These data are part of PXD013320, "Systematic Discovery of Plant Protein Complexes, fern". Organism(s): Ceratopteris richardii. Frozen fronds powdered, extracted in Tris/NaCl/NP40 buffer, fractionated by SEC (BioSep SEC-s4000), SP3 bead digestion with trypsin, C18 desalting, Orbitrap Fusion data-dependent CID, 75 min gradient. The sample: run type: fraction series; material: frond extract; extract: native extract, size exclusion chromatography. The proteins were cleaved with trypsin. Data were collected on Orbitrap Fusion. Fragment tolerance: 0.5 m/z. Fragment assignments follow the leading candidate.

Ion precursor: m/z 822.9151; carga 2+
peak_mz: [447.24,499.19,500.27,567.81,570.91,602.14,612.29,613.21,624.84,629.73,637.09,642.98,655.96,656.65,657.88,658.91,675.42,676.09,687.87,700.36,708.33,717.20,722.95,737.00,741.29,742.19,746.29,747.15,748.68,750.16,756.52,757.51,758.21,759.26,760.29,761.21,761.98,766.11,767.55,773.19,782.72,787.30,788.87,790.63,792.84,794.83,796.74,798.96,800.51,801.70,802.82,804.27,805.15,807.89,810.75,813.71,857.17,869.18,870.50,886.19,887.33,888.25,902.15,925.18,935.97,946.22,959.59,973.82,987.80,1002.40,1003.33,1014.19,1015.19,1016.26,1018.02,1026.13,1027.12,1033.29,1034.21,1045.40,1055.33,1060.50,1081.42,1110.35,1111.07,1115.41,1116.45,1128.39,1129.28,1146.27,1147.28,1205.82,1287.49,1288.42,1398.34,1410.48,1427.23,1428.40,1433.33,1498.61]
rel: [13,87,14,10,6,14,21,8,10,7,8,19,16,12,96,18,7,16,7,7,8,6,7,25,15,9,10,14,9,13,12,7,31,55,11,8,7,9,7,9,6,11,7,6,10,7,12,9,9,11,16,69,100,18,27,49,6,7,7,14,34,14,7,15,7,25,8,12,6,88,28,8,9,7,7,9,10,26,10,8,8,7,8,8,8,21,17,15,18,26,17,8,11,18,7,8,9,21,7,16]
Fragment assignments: 499.19 is y(5); 500.27 is y(5) iso1; 612.29 is y(6); 613.21 is y(6) iso1; 642.98 is b(7); 708.33 is y(14) 2+; 741.29 is y(7)-H2O; 758.21 is b(8); 759.26 is y(7); 760.29 is y(7) iso1; 813.71 is prec-H2O 2+; 869.18 is b(10)-NH3; 886.19 is b(10); 887.33 is y(9); 888.25 is y(9) iso1; 1002.40 is y(10); 1003.33 is y(10) iso1; 1015.19 is b(11)-H2O; 1033.29 is b(11); 1034.21 is b(11) iso1; 1115.41 is y(11); 1116.45 is y(11) iso1; 1128.39 is b(12)-H2O; 1129.28 is b(12)-NH3; 1146.27 is b(12); 1147.28 is b(12) iso1; 1287.49 is y(13); 1410.48 is b(15)-NH3; 1498.61 is b(16)
Proposed sequence: GDGQGDIDGAFLPAIAK
Estimated probability: 99%
Chemical formula: C72H113N19O25 | Theoretical neutral mass: 1643.8155 Da | Mass error: +0.1 ppm | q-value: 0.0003